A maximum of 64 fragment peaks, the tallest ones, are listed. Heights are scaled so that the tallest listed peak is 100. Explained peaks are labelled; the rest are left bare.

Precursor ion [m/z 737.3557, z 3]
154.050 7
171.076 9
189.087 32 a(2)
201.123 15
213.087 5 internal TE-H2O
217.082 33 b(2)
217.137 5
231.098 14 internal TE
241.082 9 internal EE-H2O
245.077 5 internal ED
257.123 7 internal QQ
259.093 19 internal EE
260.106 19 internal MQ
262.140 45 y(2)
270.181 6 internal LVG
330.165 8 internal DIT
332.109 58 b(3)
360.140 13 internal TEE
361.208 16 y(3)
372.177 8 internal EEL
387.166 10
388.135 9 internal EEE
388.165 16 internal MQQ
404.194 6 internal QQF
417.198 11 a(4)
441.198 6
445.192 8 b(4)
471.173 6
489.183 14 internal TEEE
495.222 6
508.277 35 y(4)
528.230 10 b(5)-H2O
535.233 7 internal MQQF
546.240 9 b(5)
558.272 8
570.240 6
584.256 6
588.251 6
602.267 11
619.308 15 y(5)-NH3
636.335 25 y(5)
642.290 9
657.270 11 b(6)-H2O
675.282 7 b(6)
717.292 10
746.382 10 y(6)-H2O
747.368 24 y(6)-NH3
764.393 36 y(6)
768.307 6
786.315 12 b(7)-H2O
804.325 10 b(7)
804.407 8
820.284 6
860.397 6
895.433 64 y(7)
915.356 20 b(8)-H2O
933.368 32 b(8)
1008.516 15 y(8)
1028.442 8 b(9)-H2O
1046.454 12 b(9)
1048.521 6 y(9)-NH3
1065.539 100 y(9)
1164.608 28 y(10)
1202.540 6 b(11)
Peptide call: SEDITEEELVGLMQQFVDK (99%)
PTMs: none
Monoisotopic mass: 2209.0460 Da
Precursor error: -0.3 ppm
Backbone bonds with an ion: 16 of 18
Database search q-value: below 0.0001
Protein: carbonyl reductase (NADPH) (cbr1, A0A1L2DSA5)
Neutral mass: 2209.045 Da

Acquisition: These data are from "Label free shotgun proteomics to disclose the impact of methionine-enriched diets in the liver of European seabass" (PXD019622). Sample organism: Dicentrarchus labrax. Recorded for this sample: material: liver; time: 85 days of feeding. Protein digestion was performed with trypsin. The spectra were recorded on Q Exactive.